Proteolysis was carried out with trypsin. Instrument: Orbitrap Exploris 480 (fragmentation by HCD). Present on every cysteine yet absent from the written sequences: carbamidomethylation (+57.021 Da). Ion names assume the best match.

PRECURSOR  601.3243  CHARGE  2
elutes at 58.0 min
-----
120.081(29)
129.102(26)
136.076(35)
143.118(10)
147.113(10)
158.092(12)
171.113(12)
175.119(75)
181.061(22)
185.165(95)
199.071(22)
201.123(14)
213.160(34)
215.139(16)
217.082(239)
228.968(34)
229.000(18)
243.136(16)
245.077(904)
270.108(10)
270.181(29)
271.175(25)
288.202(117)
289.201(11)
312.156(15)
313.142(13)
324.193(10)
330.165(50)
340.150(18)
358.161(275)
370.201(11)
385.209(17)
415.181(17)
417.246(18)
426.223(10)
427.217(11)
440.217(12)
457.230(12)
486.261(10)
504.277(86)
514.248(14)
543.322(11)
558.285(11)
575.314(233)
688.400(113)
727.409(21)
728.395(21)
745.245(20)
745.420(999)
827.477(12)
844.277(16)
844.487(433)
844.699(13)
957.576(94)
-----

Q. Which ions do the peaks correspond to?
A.
* 175.119 = y1 +R
* 288.202 = y2 +I
* 417.246 = y3 +E
* 504.277 = y4 +S
* 575.314 = y5 +A
* 688.400 = y6 +L
* 745.420 = y7 +G
* 844.487 = y8 +V
* 957.576 = y9 +L
* 245.077 = b2 +DE
* 358.161 = b3 +L
* 457.230 = b4 +V
* 514.248 = b5 +G
* 158.092 = y1-NH3
* 271.175 = y2-NH3
* 558.285 = y5-NH3
* 727.409 = y7-H2O
* 728.395 = y7-NH3
* 340.150 = b3-H2O
* 217.082 = a2
* 330.165 = a3
* 143.118 = GL-CO internal
* 171.113 = GL internal
* 185.165 = LV-CO internal
* 213.160 = LV internal
* 215.139 = EL-CO internal
* 243.136 = EL internal
* 270.181 = LVG internal

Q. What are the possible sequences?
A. DELVGLASEIR
Estimated probability: 99%
Other possibilities: none found

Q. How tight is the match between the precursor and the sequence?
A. The calculated value is m/z 601.3248, and the resulting error is -0.8 ppm.

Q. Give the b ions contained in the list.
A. b2, b3, b4 and b5.

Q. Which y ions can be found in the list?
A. y1, y2, y3, y4, y5, y6, y7, y8 and y9.